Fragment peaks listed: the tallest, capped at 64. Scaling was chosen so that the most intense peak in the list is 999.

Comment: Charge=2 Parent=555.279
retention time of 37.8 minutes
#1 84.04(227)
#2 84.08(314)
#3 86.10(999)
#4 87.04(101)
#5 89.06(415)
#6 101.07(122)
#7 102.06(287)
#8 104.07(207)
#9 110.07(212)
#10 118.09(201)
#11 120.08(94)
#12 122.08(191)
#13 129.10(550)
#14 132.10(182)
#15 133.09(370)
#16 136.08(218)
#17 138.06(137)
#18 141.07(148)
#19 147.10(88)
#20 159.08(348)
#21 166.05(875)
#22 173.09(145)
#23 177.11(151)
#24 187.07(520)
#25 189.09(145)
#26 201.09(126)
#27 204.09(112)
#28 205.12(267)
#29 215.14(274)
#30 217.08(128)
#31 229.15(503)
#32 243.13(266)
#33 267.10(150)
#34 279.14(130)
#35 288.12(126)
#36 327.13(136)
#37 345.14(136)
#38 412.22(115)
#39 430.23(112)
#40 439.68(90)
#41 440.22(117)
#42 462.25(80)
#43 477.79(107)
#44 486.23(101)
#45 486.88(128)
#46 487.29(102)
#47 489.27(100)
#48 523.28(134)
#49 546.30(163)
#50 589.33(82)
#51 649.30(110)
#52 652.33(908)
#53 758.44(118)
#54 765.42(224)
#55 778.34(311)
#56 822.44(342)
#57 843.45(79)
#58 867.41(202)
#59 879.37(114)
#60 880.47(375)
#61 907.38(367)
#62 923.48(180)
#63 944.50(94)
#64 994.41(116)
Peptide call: GETGLGKSTLM(ox)
Reliability: 0.50
Lower-ranked matches: GETGIGKSTLM(ox), probability 0.50
Precursor neutral mass: 1108.543 Da
Ion assignments for the leading candidate:
84.04 → E-H2O immonium
84.08 → K-NH3 immonium
86.10 → L/I immonium
102.06 → E immonium
159.08 → a2
166.05 → y1
187.07 → b2
215.14 → y2-CH4SO
279.14 → y2
288.12 → b3
327.13 → b4-H2O
345.14 → b4
440.22 → b5-H2O
462.25 → y9++
652.33 → y6
758.44 → y8-CH4SO
765.42 → y7
822.44 → y8
923.48 → y9
944.50 → b10

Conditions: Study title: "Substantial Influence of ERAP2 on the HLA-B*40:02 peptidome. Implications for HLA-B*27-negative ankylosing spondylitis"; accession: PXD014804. The biological material was derived from Homo sapiens. Experimental condition: strain: HMy2.C1R transfected with HLA-B*40:02; material: B lymphoblastoid cells; extract: HLA class I-bound peptides (W6/32 immunoaffinity, acid elution). Data were acquired on peptides that had not been treated with a protease. Instrument: Q Exactive (fragmentation by HCD).